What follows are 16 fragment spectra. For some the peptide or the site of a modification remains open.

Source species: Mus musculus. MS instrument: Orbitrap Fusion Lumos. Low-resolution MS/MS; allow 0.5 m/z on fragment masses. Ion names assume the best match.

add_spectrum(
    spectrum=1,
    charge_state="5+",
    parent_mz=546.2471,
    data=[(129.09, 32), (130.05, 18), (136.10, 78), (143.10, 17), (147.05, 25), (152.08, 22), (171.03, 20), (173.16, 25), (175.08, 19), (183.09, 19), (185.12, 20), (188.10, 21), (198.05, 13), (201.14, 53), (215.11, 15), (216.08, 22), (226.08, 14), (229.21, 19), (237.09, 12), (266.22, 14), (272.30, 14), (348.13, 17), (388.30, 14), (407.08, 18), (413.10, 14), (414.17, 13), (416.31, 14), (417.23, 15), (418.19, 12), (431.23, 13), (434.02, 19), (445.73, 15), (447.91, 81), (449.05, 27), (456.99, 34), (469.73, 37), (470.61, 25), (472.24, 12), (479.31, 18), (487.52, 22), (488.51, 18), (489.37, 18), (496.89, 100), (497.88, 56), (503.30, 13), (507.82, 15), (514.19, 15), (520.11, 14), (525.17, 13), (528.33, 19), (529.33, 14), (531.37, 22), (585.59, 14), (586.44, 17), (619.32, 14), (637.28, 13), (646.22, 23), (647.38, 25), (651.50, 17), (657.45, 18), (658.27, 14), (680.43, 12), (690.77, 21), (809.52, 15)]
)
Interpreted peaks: {"147.05": "y1", "416.31": "y3", "531.37": "y4", "646.22": "y5", "216.08": "b2", "129.09": "y1-H2O", "198.05": "b2-H2O", "413.10": "b4-NH3", "188.10": "a2"}
Candidate: NTVDLVNTHHLHS(+79.97)SSDDEDDRLK [tentative, 40%]; alternatively NTVDLVNTHHLHSSS(+79.97)DDEDDRLK [speculative, 25%]; alternatively NTVDLVNTHHLHSS(+79.97)SDDEDDRLK [speculative, 20%]; alternatively NTVDLVNT(+79.97)HHLHSSSDDEDDRLK [speculative, 10%]
Positional isomers that this scan does not fully resolve.
Measured neutral mass: 2726.199 Da

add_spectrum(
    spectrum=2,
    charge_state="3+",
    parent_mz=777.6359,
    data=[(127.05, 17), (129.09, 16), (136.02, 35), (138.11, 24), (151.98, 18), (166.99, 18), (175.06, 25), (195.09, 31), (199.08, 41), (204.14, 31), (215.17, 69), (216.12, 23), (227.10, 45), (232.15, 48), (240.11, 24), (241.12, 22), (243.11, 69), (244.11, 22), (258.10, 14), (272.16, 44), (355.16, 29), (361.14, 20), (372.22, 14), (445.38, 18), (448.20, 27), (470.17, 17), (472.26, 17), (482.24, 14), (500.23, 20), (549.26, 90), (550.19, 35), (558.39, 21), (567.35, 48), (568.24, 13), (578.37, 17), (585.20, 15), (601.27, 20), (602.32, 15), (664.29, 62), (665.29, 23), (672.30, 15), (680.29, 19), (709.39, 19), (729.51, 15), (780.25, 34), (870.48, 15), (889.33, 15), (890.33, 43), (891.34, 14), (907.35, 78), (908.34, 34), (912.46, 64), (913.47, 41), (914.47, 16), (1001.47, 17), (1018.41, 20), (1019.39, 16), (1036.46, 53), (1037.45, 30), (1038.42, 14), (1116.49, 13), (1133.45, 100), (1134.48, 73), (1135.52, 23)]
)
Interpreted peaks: {"175.06": "y1", "232.15": "y2", "361.14": "y3", "448.20": "y4", "549.26": "y5", "664.29": "y6", "907.35": "y8", "1036.46": "y9", "1133.45": "y10", "567.35": "y10 2+", "243.11": "b2", "372.22": "b3", "500.23": "b4", "889.33": "y8-H2O", "1018.41": "y9-H2O", "558.39": "y10-H2O 2+", "709.39": "y13-H3PO4 2+", "482.24": "b4-H2O", "1001.47": "b19-H3PO4 2+", "215.17": "a2", "472.26": "a4", "550.19": "y5 isotope", "665.29": "y6 isotope", "908.34": "y8 isotope", "1037.45": "y9 isotope", "1134.48": "y10 isotope"}
Candidate: LEEQDSGGS(+79.97)NTPEQDDTSEGR [tentative, 45%]; alternatively LEEQDS(+79.97)GGSNTPEQDDTSEGR [speculative, 30%]; alternatively LEEQDSGGSNT(+79.97)PEQDDTSEGR [speculative, 25%]
Positional isomers that this scan does not fully resolve.
Measured neutral mass: 2329.886 Da

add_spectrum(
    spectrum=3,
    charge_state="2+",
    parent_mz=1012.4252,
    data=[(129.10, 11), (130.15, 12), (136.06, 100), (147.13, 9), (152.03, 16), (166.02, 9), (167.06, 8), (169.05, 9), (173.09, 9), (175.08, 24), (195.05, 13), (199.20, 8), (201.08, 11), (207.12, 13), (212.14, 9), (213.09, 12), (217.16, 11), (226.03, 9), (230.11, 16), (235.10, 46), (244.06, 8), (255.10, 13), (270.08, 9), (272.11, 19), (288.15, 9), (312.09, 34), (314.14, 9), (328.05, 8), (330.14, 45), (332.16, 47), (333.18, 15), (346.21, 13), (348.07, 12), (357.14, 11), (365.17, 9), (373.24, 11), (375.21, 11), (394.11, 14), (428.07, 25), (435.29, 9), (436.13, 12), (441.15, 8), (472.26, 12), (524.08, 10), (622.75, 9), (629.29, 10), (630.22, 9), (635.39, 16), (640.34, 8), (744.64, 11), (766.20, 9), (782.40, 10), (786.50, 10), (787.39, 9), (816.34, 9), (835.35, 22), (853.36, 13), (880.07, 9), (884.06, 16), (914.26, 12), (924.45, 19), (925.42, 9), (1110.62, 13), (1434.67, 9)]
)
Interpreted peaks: none
Candidate: no reliable match
Measured neutral mass: 2022.836 Da

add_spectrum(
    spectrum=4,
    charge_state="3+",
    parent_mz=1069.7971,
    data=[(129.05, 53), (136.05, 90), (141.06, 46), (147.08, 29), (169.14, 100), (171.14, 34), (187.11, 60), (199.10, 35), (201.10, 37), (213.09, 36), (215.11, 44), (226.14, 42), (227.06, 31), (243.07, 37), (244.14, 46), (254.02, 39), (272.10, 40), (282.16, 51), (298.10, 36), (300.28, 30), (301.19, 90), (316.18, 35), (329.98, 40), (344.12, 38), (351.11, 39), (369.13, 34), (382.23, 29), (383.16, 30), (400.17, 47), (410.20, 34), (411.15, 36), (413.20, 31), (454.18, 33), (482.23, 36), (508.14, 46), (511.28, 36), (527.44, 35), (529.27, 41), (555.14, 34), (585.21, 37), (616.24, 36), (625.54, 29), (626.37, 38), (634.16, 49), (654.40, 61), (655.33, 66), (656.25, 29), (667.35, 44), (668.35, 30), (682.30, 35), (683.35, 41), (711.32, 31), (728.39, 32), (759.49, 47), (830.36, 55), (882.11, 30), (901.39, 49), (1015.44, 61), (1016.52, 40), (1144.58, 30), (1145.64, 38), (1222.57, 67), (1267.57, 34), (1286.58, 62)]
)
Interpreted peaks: {"147.08": "y1", "244.14": "y2", "301.19": "y3", "400.17": "y4", "529.27": "y5", "759.49": "y7", "830.36": "y8", "901.39": "y9", "1015.44": "y10", "1144.58": "y11", "625.54": "b10 2+", "129.05": "y1-H2O", "226.14": "y2-H2O", "141.06": "b2-H3PO4", "382.23": "b4-H3PO4 or y4-H2O", "1016.52": "y10 isotope"}
Candidate: AS(+79.97)LKEDS(+79.97)TQEDVTSMPALENAATEEVGPK [tentative, 45%]; alternatively AS(+79.97)LKEDST(+79.97)QEDVTSMPALENAATEEVGPK [speculative, 25%]; alternatively AS(+79.97)LKEDSTQEDVTS(+79.97)MPALENAATEEVGPK [speculative, 15%]; alternatively AS(+79.97)LKEDSTQEDVT(+79.97)SMPALENAATEEVGPK [speculative, 5%]
Positional isomers that this scan does not fully resolve.
Measured neutral mass: 3206.369 Da

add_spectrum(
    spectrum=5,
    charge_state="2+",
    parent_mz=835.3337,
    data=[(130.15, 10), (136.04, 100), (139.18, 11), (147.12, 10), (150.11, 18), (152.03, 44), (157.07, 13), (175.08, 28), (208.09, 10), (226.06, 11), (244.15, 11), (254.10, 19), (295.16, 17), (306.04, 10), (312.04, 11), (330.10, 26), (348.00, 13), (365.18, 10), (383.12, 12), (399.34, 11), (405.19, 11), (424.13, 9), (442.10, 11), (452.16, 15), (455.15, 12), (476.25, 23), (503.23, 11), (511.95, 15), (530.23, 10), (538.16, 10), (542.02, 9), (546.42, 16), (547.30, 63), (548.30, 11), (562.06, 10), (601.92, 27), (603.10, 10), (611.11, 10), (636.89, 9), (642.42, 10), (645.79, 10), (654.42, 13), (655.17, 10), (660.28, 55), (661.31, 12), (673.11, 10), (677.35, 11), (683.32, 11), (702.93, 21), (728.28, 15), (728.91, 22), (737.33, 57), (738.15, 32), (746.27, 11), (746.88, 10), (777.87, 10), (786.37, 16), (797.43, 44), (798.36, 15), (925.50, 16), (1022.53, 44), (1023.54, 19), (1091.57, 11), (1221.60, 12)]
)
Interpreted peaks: {"175.08": "y1", "405.19": "y3", "476.25": "y4", "547.30": "y5", "660.28": "y6", "797.43": "y7", "399.34": "y7 2+", "925.50": "y8", "1022.53": "y9", "511.95": "y9 2+", "157.07": "y1-H2O", "530.23": "y5-NH3", "1091.57": "y10-H3PO4", "546.42": "y10-H3PO4 2+", "254.10": "b3-H3PO4", "383.12": "b4-H3PO4", "786.37": "p-H3PO4 2+", "548.30": "y5 isotope", "661.31": "y6 isotope", "798.36": "y7 isotope", "1023.54": "y9 isotope"}
Candidate: S(+79.97)PSES(+79.97)PQHIAATER [good, 95%]
Cleavages seen: 8 of 13; Measured neutral mass: 1668.653 Da

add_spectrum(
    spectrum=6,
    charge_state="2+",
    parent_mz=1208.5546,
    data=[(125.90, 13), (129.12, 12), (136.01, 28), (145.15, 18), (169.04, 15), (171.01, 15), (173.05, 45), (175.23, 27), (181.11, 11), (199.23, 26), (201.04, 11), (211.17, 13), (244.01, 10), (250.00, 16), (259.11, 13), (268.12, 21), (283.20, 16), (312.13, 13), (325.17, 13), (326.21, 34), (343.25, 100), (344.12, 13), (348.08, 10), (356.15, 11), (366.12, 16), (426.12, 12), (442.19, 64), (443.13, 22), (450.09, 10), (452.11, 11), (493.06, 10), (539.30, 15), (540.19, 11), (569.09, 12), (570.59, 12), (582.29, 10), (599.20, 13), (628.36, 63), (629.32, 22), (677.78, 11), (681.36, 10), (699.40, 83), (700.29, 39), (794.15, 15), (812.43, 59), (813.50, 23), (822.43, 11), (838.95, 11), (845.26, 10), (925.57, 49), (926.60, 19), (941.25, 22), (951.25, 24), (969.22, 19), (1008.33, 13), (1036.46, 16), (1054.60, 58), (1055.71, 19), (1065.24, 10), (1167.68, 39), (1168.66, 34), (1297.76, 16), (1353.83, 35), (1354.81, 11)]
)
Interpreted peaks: {"175.23": "y1", "343.25": "y3", "442.19": "y4", "628.36": "y6", "699.40": "y7", "812.43": "y8", "925.57": "y9", "1054.60": "y10", "1167.68": "y11", "1353.83": "y13", "366.12": "b3", "325.17": "y3-H2O", "326.21": "y3-NH3", "681.36": "y7-H2O", "268.12": "b3-H3PO4", "348.08": "b3-H2O", "443.13": "y4 isotope", "629.32": "y6 isotope", "700.29": "y7 isotope", "813.50": "y8 isotope", "926.60": "y9 isotope", "1055.71": "y10 isotope", "1168.66": "y11 isotope", "1354.81": "y13 isotope"}
Candidate: T(+79.97)ALPTS(+79.97)GSSTGELELLAGEVPAR [speculative, 25%]; alternatively T(+79.97)ALPT(+79.97)SGSSTGELELLAGEVPAR [speculative, 15%]; alternatively TALPT(+79.97)S(+79.97)GSSTGELELLAGEVPAR [speculative, 10%]; alternatively TALPTSGS(+79.97)S(+79.97)TGELELLAGEVPAR [speculative, 10%]
Positional isomers that this scan does not fully resolve.
Measured neutral mass: 2415.095 Da

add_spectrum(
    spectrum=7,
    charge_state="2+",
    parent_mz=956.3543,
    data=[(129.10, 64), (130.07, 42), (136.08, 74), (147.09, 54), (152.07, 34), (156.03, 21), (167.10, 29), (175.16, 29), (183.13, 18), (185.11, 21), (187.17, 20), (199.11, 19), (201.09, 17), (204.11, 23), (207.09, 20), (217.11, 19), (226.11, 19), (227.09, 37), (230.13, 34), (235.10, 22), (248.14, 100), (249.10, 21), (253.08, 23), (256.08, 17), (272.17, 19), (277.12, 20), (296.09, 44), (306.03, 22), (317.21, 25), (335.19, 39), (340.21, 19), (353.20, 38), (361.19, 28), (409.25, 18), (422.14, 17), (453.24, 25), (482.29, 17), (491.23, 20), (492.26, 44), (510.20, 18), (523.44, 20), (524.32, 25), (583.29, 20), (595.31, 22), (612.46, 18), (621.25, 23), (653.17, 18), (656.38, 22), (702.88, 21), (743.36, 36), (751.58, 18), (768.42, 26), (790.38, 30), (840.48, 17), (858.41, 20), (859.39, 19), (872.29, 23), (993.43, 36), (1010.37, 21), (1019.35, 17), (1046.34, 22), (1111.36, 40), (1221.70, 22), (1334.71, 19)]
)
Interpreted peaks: {"147.09": "y1", "248.14": "y2", "361.19": "y3", "492.26": "y4", "621.25": "y5", "768.42": "y6", "353.20": "b3", "129.10": "y1-H2O", "230.13": "y2-H2O", "199.11": "b2-NH3", "335.19": "b3-H2O", "422.14": "b4-H3PO4", "409.25": "b8-H3PO4 2+", "1046.34": "b10-H3PO4"}
Candidate: SQHS(+79.97)S(+79.97)GNGNDFEMITK [good, 95%]
Cleavages seen: 7 of 15; Measured neutral mass: 1910.694 Da

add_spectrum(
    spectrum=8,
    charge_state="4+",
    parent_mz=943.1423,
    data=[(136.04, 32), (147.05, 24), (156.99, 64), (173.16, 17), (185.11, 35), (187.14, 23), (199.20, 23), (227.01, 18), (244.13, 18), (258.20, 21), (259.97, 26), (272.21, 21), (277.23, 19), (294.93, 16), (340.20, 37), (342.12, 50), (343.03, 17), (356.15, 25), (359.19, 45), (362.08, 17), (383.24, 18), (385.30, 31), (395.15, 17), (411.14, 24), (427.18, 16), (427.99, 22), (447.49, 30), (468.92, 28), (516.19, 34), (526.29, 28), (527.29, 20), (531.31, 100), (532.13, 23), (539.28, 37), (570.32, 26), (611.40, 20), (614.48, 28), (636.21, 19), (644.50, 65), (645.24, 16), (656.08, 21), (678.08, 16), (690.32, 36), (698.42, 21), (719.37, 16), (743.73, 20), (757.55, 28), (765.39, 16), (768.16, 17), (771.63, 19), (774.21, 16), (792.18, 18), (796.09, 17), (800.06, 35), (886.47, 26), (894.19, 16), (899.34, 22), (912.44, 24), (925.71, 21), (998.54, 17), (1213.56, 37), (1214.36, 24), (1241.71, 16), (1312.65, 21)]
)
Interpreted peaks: none
Candidate: unidentified
Measured neutral mass: 3768.540 Da

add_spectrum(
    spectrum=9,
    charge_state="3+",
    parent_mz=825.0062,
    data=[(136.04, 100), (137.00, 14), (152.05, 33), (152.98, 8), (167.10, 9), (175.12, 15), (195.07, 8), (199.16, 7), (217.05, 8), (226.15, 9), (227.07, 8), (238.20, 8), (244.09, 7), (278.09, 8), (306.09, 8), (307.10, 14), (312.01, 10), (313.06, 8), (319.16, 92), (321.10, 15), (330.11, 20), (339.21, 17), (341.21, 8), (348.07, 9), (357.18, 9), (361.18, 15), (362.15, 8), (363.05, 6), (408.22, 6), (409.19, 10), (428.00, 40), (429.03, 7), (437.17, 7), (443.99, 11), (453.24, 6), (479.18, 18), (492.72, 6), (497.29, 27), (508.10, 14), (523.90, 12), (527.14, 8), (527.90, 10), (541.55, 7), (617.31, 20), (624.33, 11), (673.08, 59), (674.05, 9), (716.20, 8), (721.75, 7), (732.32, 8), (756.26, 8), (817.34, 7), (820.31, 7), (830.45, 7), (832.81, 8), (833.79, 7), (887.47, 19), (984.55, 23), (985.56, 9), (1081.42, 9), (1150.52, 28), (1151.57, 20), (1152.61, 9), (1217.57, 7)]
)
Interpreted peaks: {"175.12": "y1", "361.18": "y2", "617.31": "y6", "830.45": "y9", "887.47": "y10", "984.55": "y11", "492.72": "y11 2+", "721.75": "y15 2+", "357.18": "b4", "624.33": "y14-H3PO4 2+", "238.20": "b3-H2O", "339.21": "b4-H2O", "497.29": "b6-H3PO4", "673.08": "y15-H3PO4 2+ or y14 2+", "985.56": "y11 isotope"}
Candidate: ASPTGT(+79.97)PGTT(+79.97)PPPS(+79.97)PGGGVGGAAWR [tentative, 40%]; alternatively AS(+79.97)PTGTPGTT(+79.97)PPPS(+79.97)PGGGVGGAAWR [speculative, 25%]; alternatively ASPTGT(+79.97)PGT(+79.97)TPPPS(+79.97)PGGGVGGAAWR [speculative, 15%]; alternatively AS(+79.97)PTGTPGT(+79.97)TPPPS(+79.97)PGGGVGGAAWR [speculative, 10%]
Positional isomers that this scan does not fully resolve.
Measured neutral mass: 2471.997 Da

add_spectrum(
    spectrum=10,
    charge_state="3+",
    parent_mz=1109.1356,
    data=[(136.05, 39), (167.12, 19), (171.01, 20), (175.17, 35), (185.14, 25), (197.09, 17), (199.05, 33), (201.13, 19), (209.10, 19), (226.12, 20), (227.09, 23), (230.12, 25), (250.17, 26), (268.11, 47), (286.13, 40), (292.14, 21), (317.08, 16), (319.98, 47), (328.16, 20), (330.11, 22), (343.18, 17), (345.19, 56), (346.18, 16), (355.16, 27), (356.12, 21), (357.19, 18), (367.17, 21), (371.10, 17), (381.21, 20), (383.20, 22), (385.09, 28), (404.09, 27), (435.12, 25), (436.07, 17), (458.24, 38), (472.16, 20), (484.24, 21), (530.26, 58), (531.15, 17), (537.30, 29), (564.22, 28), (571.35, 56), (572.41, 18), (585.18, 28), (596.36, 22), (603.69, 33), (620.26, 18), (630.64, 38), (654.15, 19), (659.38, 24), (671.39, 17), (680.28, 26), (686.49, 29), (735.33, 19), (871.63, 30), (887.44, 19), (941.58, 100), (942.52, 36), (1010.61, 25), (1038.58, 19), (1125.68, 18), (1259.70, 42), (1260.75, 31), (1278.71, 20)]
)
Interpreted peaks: none
Candidate: none found
Measured neutral mass: 3324.385 Da

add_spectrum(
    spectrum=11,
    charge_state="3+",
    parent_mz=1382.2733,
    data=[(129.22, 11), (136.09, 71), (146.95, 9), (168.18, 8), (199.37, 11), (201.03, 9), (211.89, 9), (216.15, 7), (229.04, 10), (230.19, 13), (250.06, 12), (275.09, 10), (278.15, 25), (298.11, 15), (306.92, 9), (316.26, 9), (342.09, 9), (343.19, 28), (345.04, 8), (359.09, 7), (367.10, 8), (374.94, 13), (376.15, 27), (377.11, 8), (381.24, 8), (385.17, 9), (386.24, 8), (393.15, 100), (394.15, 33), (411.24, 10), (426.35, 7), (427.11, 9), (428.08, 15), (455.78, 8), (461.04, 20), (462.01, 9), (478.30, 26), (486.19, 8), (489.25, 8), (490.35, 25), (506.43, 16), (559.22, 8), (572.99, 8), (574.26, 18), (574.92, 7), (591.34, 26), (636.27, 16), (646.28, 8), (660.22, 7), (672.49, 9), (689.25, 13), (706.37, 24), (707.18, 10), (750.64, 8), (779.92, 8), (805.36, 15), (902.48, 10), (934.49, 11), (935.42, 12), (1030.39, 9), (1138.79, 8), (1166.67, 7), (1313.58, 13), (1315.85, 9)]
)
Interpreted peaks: none
Candidate: none found
Measured neutral mass: 4143.798 Da

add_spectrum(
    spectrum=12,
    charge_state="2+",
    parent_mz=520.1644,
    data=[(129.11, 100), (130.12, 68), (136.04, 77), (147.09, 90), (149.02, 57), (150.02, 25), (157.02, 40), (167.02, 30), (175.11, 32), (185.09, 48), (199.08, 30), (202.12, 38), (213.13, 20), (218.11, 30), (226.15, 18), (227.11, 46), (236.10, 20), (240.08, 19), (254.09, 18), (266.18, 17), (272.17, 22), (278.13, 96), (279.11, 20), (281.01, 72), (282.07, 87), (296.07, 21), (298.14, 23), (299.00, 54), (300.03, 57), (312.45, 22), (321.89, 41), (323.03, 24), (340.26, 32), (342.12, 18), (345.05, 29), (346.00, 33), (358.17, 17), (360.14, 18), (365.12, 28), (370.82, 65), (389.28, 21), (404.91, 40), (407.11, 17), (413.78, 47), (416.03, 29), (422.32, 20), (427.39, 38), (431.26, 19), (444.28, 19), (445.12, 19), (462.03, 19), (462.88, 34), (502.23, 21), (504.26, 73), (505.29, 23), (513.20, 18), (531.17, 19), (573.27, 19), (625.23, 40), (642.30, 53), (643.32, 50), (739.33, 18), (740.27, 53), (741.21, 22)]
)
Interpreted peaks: {"147.09": "y1", "278.13": "y2", "407.11": "y3", "504.26": "y4", "202.12": "b2", "129.11": "y1-H2O", "389.28": "y3-H2O", "573.27": "y5-H3PO4", "740.27": "y6-H3PO4", "185.09": "b2-NH3", "505.29": "y4 isotope", "741.21": "y6-H3PO4 isotope"}
Candidate: SNS(+79.97)S(+79.97)PEMK [good, 90%]; alternatively S(+79.97)NSS(+79.97)PEMK [speculative, 5%]
Positional isomers that this scan does not fully resolve.
Cleavages seen: 5 of 7; Measured neutral mass: 1038.314 Da

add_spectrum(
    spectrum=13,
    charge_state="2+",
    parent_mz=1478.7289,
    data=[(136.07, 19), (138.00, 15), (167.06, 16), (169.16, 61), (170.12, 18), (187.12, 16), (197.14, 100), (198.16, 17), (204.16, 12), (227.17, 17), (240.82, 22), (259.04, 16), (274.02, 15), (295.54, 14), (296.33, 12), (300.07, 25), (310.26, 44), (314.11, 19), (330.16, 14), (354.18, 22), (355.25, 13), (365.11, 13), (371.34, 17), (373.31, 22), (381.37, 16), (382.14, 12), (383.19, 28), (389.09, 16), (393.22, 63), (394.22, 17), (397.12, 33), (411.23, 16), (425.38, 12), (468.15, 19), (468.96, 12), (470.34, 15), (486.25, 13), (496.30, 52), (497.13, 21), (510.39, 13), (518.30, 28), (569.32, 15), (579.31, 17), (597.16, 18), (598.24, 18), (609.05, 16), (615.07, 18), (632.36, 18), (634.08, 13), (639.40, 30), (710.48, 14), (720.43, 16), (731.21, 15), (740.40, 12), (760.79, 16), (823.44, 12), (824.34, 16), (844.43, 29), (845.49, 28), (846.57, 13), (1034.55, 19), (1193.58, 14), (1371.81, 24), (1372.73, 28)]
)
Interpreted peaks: {"389.09": "y3", "518.30": "y4", "632.36": "y5", "731.21": "y6", "844.43": "y7", "1371.81": "y12", "187.12": "b2", "300.07": "b3", "397.12": "b4", "496.30": "b5", "710.48": "b7", "823.44": "b8", "1193.58": "b12", "169.16": "b2-H2O", "468.15": "a5", "497.13": "b5 isotope"}
Candidate: ADLPVITIDPASPQS(+79.97)PESVDLVNEELK [fair, 80%]; alternatively ADLPVITIDPASPQSPES(+79.97)VDLVNEELK [speculative, 15%]
Positional isomers that this scan does not fully resolve.
Measured neutral mass: 2955.443 Da

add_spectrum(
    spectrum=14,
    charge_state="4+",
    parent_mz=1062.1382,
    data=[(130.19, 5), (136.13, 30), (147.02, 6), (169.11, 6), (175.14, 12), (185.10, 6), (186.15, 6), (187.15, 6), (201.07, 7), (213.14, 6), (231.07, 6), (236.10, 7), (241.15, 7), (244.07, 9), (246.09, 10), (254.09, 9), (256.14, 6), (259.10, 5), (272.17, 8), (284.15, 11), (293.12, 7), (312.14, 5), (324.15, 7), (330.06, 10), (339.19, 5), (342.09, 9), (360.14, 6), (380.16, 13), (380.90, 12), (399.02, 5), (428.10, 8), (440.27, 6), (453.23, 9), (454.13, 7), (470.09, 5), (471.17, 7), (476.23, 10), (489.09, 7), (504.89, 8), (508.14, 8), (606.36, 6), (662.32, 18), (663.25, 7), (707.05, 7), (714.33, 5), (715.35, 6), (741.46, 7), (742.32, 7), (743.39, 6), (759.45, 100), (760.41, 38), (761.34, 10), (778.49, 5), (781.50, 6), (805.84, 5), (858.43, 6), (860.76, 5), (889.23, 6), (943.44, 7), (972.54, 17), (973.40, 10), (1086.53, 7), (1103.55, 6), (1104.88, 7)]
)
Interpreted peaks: none
Candidate: not identified
Measured neutral mass: 4244.524 Da

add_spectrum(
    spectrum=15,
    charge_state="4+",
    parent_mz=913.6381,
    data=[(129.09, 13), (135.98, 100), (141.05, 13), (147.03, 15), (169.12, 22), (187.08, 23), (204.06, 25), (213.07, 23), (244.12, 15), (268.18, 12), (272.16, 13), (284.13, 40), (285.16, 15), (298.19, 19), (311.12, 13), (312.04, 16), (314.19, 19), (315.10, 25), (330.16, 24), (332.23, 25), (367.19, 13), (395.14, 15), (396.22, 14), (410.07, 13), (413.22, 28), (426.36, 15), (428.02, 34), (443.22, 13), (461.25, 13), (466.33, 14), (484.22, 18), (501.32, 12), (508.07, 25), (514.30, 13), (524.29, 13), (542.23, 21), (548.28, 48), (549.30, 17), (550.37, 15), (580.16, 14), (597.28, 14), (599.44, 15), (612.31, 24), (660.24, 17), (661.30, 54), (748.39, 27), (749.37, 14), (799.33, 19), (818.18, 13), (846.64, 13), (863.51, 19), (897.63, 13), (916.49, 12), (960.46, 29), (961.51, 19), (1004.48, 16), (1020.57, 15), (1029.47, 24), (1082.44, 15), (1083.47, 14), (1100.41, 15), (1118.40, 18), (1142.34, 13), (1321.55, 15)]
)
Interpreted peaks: none
Candidate: unassigned
Measured neutral mass: 3650.523 Da

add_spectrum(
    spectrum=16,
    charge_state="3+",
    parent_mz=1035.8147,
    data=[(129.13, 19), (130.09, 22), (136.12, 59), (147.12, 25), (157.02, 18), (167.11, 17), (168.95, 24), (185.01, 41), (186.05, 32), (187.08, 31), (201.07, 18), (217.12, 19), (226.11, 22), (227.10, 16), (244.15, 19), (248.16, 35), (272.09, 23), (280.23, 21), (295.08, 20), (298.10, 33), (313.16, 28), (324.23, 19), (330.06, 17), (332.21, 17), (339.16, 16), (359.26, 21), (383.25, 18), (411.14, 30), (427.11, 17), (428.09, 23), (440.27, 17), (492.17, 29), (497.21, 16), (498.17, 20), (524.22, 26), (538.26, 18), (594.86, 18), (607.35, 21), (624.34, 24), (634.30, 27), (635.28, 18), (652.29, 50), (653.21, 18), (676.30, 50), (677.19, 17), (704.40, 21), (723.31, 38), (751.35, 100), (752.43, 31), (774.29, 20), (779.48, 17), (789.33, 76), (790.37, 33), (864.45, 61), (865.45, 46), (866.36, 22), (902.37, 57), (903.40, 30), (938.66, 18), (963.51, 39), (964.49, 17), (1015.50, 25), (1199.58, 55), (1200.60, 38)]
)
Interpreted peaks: {"147.12": "y1", "248.16": "y2", "492.17": "y4", "607.35": "y5", "774.29": "y6", "185.01": "b2", "313.16": "b3", "428.09": "b4", "652.29": "b6", "751.35": "b7", "864.45": "b8", "963.51": "b9", "129.13": "y1-H2O", "130.09": "y1-NH3", "676.30": "y6-H3PO4", "789.33": "y7-H3PO4", "902.37": "y8-H3PO4", "1015.50": "y9-H3PO4", "1199.58": "y11-H3PO4", "167.11": "b2-H2O", "411.14": "b4-NH3", "497.21": "b5-H2O", "498.17": "b5-NH3", "634.30": "b6-H2O", "624.34": "a6", "653.21": "b6 isotope", "677.19": "y6-H3PO4 isotope", "752.43": "b7 isotope", "790.37": "y7-H3PO4 isotope", "903.40": "y8-H3PO4 isotope", "964.49": "b9 isotope"}
Candidate: ALQDSHVIVEGGSGEGQGSPSLLLS(+79.97)DDETK [firm, 99%]
Cleavages seen: 12 of 29; Measured neutral mass: 3104.422 Da